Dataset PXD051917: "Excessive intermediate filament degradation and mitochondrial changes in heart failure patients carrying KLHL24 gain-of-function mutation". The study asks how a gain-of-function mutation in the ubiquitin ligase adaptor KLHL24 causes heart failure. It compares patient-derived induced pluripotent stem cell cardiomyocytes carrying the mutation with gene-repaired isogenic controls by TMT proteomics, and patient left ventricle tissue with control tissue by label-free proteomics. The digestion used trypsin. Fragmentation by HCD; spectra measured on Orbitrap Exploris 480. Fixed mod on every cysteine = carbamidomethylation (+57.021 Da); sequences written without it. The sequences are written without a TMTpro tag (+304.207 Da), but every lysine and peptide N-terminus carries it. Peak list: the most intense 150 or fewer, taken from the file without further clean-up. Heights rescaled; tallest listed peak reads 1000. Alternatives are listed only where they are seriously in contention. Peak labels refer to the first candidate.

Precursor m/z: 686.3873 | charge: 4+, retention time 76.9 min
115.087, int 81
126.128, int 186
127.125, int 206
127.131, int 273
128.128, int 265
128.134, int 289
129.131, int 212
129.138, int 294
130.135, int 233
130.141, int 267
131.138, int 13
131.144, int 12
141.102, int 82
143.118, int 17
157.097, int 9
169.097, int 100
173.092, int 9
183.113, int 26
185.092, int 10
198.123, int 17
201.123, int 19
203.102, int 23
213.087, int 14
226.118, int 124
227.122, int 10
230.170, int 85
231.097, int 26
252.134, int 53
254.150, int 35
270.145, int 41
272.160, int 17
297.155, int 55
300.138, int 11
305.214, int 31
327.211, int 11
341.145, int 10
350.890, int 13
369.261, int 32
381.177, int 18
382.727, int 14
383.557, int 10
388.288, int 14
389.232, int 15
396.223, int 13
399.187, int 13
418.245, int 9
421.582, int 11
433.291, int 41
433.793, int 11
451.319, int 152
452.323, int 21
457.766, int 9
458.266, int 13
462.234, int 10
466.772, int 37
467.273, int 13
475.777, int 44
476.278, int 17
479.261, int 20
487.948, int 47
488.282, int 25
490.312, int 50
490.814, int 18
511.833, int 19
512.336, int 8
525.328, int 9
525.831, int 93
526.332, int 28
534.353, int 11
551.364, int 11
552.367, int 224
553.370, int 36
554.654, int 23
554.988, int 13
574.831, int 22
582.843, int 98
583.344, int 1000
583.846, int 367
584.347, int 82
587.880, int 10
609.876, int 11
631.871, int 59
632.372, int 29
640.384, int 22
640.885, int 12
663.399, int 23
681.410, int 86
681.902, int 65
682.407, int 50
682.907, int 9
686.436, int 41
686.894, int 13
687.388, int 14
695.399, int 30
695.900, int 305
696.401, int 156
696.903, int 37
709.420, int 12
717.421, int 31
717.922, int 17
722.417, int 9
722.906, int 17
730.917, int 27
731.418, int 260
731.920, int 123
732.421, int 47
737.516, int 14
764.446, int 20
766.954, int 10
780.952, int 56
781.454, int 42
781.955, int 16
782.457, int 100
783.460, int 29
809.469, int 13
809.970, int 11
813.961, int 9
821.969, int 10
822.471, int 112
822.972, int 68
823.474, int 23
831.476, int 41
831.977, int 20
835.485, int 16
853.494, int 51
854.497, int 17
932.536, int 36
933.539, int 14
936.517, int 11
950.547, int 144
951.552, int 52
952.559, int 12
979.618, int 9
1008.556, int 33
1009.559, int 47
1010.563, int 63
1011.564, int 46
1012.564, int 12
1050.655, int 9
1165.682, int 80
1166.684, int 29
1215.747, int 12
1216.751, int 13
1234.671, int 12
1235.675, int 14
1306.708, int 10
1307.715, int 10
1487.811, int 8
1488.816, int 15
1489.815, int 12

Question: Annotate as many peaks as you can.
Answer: 126.128: reporter; 127.125: reporter; 127.131: reporter; 128.128: reporter; 128.134: reporter; 129.131: reporter; 129.138: reporter; 130.135: reporter; 130.141: reporter; 131.138: reporter; 131.144: reporter; 141.102: int PA-CO; 169.097: int PA; 173.092: int AT; 183.113: int VT-H2O; 185.092: int DP-CO; 198.123: int PQ-CO; 201.123: int VT; 203.102: int TE-CO; 213.087: int DP; 226.118: int PQ; 227.122: int PQ iso1; 231.097: int TE; 252.134: int PAT-H2O; 254.150: int AVT-H2O; 270.145: int PAT; 272.160: int AVT; 297.155: int PQA; 300.138: int MPA; 305.214: intact tag; 341.145: int DPQ; 369.261: b1^2; 382.727: y4-H2O^2; 396.223: int PQAV; 399.187: int PATE; 418.245: y5-H2O^2; 433.291: b2^2; 433.793: b2^2 iso1; 451.319: y1; 452.323: y1 iso1; 466.772: y6-H2O^2; 467.273: y6-H2O^2 iso1; 475.777: y6^2; 476.278: y6^2 iso1; 490.312: b3^2; 490.814: b3^2 iso1; 525.831: b4^2; 526.332: b4^2 iso1; 534.353: y2-H2O; 552.367: y2; 553.370: y2 iso1; 574.831: b5-NH3^2; 583.344: b5^2; 583.846: b5^2 iso1; 584.347: b5^2 iso2; 631.871: b6^2; 632.372: b6^2 iso1; 663.399: y3-H2O; 681.410: y3; 682.407: y3 iso1; 695.900: b7^2; 696.401: b7^2 iso1; 696.903: b7^2 iso2; 722.417: b8-H2O^2; 722.906: b8-NH3^2; 731.418: b8^2; 731.920: b8^2 iso1; 732.421: b8^2 iso2; 737.516: b1; 764.446: y4-H2O; 780.952: b9^2; 781.454: b9^2 iso1; 781.955: b9^2 iso2; 782.457: y4; 783.460: y4 iso1; 822.471: b10-H2O^2; 822.972: b10-H2O^2 iso1; 823.474: b10-H2O^2 iso2; 831.476: b10^2; 831.977: b10^2 iso1; 835.485: y5-H2O; 853.494: y5; 854.497: y5 iso1; 932.536: y6-H2O; 933.539: y6-H2O iso1; 936.517: b12-H2O^2; 950.547: y6; 951.552: y6 iso1; 952.559: y6 iso2; 979.618: b3; 1050.655: b4; 1165.682: b5; 1166.684: b5 iso1

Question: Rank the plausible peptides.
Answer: KQNADPQAVTMPATETK
Conf.: high
Alternative assignments: -

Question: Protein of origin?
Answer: Melanoma-associated antigen D2 (MAGED2, Q9UNF1), residues 108 to 124.

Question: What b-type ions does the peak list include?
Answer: b1, b2, b3, b4, b5, b6, b7, b8, b9 and b10.